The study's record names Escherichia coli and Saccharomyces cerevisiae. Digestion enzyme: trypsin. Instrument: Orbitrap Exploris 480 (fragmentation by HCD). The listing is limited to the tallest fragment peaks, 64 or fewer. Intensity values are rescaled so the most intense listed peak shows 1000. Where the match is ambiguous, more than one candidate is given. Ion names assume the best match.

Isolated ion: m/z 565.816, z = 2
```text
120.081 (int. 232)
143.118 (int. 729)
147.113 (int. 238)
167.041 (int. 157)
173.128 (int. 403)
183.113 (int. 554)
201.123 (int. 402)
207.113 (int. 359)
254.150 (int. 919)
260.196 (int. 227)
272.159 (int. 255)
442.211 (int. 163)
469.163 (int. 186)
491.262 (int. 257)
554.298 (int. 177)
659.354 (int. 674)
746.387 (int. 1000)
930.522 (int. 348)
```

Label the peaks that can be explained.
mz,ion
147.11,y1 +K
491.26,y5
659.35,y7 +PA
746.39,y8 +S
201.12,b2 +LS
272.16,b3 +A
183.11,b2-H2O
254.15,b3-H2O
173.13,a2
442.21,internal PAAMA

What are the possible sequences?
LSALSPAAMAAK (99%)

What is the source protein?
Peptidyl-prolyl cis-trans isomerase A (ppiA, P0AFL5, Escherichia coli), residues 15 to 26.

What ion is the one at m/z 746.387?
For m/z 746.387, the assignment is y8: the last 8 residues (SPAAMAAK), charge 1+.